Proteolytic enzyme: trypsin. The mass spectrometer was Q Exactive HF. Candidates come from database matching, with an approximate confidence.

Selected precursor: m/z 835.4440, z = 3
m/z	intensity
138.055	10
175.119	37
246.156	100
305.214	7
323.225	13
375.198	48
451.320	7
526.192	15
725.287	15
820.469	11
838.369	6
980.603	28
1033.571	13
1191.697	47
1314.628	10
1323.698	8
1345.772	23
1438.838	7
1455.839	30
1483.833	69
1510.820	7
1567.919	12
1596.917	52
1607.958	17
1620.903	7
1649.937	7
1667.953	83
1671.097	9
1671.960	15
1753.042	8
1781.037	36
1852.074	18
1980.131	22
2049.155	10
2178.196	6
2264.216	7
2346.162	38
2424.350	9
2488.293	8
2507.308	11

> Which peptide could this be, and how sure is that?
(tmtpro)-NK(tmtpro)EPNPGHLAIAQC(triox)EAR
ID confidence: 90%

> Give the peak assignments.
175.12  y1
246.16  y2
305.21  whole tag
375.20  y3
526.19  y4
725.29  y6
838.37  y7
980.60  b3
1191.70  b5
1345.77  b7
1649.94  b10-NH3